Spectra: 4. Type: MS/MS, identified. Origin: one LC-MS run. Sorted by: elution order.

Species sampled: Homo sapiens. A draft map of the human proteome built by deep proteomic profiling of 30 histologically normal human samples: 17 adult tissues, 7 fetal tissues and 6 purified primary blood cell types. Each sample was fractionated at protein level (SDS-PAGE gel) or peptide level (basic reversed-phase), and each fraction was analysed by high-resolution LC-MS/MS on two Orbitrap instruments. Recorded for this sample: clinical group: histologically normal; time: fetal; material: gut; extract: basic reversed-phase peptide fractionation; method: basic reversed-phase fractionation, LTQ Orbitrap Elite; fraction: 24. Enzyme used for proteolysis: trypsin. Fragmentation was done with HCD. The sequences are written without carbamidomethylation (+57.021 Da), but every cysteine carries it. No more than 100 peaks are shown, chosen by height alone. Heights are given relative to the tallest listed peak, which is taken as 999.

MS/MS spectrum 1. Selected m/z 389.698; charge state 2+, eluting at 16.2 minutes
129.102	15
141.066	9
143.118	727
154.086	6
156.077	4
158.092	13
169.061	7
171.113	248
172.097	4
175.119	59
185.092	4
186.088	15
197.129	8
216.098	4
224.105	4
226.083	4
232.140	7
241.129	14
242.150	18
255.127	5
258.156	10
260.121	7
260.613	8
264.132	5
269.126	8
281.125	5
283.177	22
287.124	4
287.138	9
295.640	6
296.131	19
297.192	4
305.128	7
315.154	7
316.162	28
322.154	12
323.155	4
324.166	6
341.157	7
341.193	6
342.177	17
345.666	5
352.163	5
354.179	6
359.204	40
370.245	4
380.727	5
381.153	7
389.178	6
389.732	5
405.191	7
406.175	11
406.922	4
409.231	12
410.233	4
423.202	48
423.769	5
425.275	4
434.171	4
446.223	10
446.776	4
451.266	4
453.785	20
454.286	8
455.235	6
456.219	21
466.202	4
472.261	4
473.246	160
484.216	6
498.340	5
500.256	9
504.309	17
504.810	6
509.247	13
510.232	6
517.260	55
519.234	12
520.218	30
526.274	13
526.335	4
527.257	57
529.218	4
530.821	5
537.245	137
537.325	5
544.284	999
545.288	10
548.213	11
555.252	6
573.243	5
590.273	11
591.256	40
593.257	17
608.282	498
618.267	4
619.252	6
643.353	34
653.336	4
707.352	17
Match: AVANTM[+15.9949]R 0.99
Modifications: oxidation on M6
Calculated mass: 777.3803 Da
Backbone bonds with an ion: 6 of 6
Organism: Homo sapiens
Labelled peaks: 143.118 (a2) | 158.092 (y1-NH3) | 171.113 (b2) | 175.119 (y1) | 186.088 (int(AN)) | 216.098 (int(NT)) | 242.150 (b3) | 258.156 (y2-CH4SO) | 260.121 (y4-H2O++) | 260.613 (y4-NH3++) | 269.126 (y4++) | 295.640 (y5-H2O++) | 296.131 (y5-NH3++) | 305.128 (y2-NH3) | 322.154 (y2) | 323.155 (y2 isotope) | 345.666 (y6-NH3++) | 354.179 (y6++) | 359.204 (y3-CH4SO) | 405.191 (y3-H2O) | 406.175 (y3-NH3) | 423.202 (y3) | 434.171 (int(ANTM[+15.9949])) | 473.246 (y4-CH4SO) | 519.234 (y4-H2O) | 520.218 (y4-NH3) | 537.245 (y4) | 544.284 (y5-CH4SO) | 545.288 (y5-CH4SO isotope) | 590.273 (y5-H2O) | 591.256 (y5-NH3) | 608.282 (y5) | 643.353 (y6-CH4SO) | 707.352 (y6)

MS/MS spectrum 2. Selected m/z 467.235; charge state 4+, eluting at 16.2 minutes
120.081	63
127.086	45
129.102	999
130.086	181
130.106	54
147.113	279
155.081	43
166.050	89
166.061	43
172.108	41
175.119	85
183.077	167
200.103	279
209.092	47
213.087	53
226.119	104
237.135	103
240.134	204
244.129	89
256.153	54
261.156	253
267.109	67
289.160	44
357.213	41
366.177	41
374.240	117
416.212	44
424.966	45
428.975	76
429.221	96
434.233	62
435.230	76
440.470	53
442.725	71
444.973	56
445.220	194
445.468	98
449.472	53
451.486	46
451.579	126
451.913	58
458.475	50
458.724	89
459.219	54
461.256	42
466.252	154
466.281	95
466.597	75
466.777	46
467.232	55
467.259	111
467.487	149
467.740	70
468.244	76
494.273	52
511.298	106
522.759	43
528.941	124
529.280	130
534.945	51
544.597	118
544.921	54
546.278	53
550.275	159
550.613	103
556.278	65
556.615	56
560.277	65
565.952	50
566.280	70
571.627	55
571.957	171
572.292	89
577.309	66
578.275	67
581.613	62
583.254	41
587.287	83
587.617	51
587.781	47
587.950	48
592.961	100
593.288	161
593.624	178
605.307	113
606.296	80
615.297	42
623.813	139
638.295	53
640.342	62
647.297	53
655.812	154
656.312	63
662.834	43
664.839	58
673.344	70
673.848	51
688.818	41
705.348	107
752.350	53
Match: AQEKVHEM[+15.9949]EKEHLNK 0.99
Modifications: oxidation on M8
Calculated mass: 1864.9101 Da
Backbone bonds with an ion: 11 of 14
Organism: Homo sapiens
Labelled peaks: 129.102 (y1-H2O) | 130.086 (y1-NH3) | 130.106 (y1-H2O isotope) | 147.113 (y1) | 172.108 (a2) | 183.077 (b2-NH3) | 200.103 (b2) | 244.129 (y2-NH3) | 256.153 (y4++) | 261.156 (y2) | 357.213 (y3-NH3) | 366.177 (int(VHE)) | 374.240 (y3) | 449.472 (y14++++) | 467.232 (p++++) | 494.273 (y4-NH3) | 511.298 (y4) | 522.759 (y8++) | 556.278 (y13+++) | 556.615 (y13+++ isotope) | 578.275 (y9-H2O++) | 587.287 (y9++) | 623.813 (y10-CH4SO++) | 640.342 (y5) | 647.297 (y10-NH3++) | 655.812 (y10++) | 656.312 (y10++ isotope) | 673.344 (y11-CH4SO++) | 673.848 (y11-CH4SO++ isotope) | 705.348 (y11++)

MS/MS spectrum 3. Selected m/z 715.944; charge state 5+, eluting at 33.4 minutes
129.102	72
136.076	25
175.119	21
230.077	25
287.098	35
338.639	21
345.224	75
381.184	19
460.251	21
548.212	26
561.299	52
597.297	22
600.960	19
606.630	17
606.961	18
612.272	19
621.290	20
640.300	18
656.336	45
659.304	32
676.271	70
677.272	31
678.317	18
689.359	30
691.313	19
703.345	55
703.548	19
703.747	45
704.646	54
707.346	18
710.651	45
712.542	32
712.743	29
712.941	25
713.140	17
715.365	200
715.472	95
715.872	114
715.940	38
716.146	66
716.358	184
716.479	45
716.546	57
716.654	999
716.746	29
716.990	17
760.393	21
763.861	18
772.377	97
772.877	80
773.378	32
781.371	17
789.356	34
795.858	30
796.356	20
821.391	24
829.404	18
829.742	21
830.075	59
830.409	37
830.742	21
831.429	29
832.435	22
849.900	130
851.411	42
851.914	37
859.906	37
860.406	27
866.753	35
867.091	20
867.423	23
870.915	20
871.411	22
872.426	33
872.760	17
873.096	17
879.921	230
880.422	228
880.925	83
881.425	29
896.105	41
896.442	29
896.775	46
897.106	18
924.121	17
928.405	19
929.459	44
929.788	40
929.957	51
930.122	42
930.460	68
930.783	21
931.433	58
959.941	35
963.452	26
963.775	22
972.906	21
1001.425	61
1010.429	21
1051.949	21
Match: ERM[+15.9949]DQITAQKEEDKVGGTPSREQDAAQTDGLR 0.99
Modifications: oxidation on M3
Calculated mass: 3574.6918 Da
Backbone bonds with an ion: 17 of 31
Organism: Homo sapiens
Labelled peaks: 175.119 (y1) | 338.639 (b5++) | 345.224 (y3) | 460.251 (y4) | 548.212 (b4) | 561.299 (y5) | 606.630 (b15+++) | 606.961 (b15+++ isotope) | 612.272 (b5-CH4SO) | 676.271 (b5) | 677.272 (b5 isotope) | 689.359 (y6) | 712.542 (p-NH3^5) | 712.743 (p-NH3^5 isotope) | 712.941 (p-NH3^5 2nd isotope) | 713.140 (p-NH3^5 3rd isotope) | 715.940 (p^5) | 716.146 (p^5 isotope) | 760.393 (y7) | 763.861 (y14-NH3++) | 772.377 (y14++) | 772.877 (y14++ isotope) | 773.378 (y14++ 2nd isotope) | 789.356 (b6) | 795.858 (b13++) | 796.356 (b13++ isotope) | 831.429 (y8) | 832.435 (y8 isotope) | 851.411 (y16++) | 851.914 (y16++ isotope) | 859.906 (b14++) | 860.406 (b14++ isotope) | 870.915 (y17-H2O++) | 871.411 (y17-H2O++ isotope) | 872.426 (y24+++) | 872.760 (y24+++ isotope) | 873.096 (y24+++ 2nd isotope) | 879.921 (y17++) | 880.422 (y17++ isotope) | 880.925 (y17++ 2nd isotope) | 881.425 (y17++ 3rd isotope) | 896.105 (y25+++) | 896.442 (y25+++ isotope) | 896.775 (y25+++ 2nd isotope) | 897.106 (y25+++ 3rd isotope) | 929.459 (y18++) | 929.957 (y18++ isotope) | 930.460 (y18++ 2nd isotope)

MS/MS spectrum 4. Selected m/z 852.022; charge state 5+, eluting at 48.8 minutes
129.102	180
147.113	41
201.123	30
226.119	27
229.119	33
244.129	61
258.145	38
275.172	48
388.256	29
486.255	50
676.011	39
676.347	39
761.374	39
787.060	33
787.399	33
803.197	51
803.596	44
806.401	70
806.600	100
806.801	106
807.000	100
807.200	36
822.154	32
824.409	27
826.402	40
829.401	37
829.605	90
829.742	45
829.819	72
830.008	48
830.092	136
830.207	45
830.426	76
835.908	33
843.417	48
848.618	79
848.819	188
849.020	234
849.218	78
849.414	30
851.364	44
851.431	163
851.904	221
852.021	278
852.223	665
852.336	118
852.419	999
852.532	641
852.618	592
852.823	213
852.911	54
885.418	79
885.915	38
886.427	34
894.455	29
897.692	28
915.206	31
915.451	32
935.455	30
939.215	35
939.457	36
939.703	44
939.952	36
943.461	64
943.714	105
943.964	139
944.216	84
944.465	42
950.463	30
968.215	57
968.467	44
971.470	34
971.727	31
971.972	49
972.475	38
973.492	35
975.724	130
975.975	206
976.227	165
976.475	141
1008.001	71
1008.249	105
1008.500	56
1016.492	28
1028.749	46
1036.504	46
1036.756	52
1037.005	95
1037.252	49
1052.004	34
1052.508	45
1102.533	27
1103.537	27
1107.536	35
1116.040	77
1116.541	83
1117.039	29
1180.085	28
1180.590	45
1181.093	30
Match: LDKENAIDRAEQAEADKKQAEDRCKQLEEEQQALQK 0.90
Modifications: only the fixed ones
Calculated mass: 4255.0775 Da
Backbone bonds with an ion: 14 of 35
Organism: Homo sapiens
Labelled peaks: 129.102 (y1-H2O) | 147.113 (y1) | 201.123 (a2) | 229.119 (b2) | 258.145 (y2-NH3) | 275.172 (y2) | 388.256 (y3) | 486.255 (b4) | 676.011 (b18+++) | 676.347 (b18+++ isotope) | 787.060 (y19+++) | 787.399 (y19+++ isotope) | 806.401 (y34^5) | 806.600 (y34^5 isotope) | 806.801 (y34^5 2nd isotope) | 807.000 (y34^5 3rd isotope) | 829.401 (y35^5) | 829.605 (y35^5 isotope) | 848.618 (p-NH3^5) | 848.819 (p-NH3^5 isotope) | 849.020 (p-NH3^5 2nd isotope) | 849.218 (p-NH3^5 3rd isotope) | 852.021 (p^5) | 852.223 (p^5 isotope) | 852.419 (p^5 2nd isotope) | 852.618 (p^5 3rd isotope) | 885.418 (b16++) | 885.915 (b16++ isotope) | 894.455 (y14++) | 943.461 (y15-NH3++) | 943.964 (y15-NH3++ isotope) | 944.465 (y15-NH3++ 2nd isotope) | 973.492 (y8) | 1016.492 (y16++) | 1052.004 (y17++) | 1052.508 (y17++ isotope) | 1102.533 (y9) | 1103.537 (y9 isotope) | 1107.536 (y18-NH3++) | 1116.040 (y18++) | 1116.541 (y18++ isotope) | 1117.039 (y18++ 2nd isotope) | 1180.085 (y19++) | 1180.590 (y19++ isotope) | 1181.093 (y19++ 2nd isotope)